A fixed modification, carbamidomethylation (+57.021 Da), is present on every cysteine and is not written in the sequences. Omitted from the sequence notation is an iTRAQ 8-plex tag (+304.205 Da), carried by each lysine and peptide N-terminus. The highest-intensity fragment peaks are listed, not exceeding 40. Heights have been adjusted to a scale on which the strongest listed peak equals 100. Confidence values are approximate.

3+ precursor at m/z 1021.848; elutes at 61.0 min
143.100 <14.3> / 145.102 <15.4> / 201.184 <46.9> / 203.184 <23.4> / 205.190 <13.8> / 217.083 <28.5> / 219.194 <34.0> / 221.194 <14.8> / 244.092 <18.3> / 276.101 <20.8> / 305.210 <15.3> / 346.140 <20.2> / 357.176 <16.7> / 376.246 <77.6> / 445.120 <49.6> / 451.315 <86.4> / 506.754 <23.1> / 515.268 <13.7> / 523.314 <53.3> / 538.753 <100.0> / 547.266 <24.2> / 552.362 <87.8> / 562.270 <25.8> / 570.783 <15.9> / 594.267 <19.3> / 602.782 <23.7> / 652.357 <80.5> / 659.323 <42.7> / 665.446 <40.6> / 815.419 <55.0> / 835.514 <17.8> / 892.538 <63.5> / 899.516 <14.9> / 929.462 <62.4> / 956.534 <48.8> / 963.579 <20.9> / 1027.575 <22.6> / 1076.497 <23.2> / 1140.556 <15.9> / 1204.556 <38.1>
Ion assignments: y1 +K = 451.315; y2 +T = 552.362; y3 +L = 665.446; y5 +SM(ox) = 899.516; y6 +G = 956.534; y7 +A = 1027.575; b1 +A = 376.246; b2 +F = 523.314; b3 +E = 652.357; b4 +Y = 815.419; b5 +N = 929.462; b6 +M(ox) = 1076.497; b7 +Q = 1204.556; y5-CH4SO = 835.514; y6-CH4SO = 892.538; y7-CH4SO = 963.579; b7-CH4SO = 1140.556; internal-SE = 217.083; internal-DQ = 244.092; internal-M(ox)Q = 276.101; internal-LDQ = 357.176; intact tag = 305.210
Best candidate: AFEYNM(ox)QIFSELDQAGSM(ox)LTK, secure
Mods: oxidation on M6 and oxidation on M18
Calculated mass: 3062.5190 Da
Share of listed intensity explained: 64%
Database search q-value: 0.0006
Protein: Heme oxygenase 2 (Hmox2, P23711)
Protein positions: 225-245
Residues the ladder does not order: I8-Q14, S17-M18

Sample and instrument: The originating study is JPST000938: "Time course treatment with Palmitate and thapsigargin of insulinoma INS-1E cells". Derived from Rattus rattus. Peptides were generated by digestion with trypsin. MS2 spectra: HCD, acquired on LTQ Orbitrap Velos.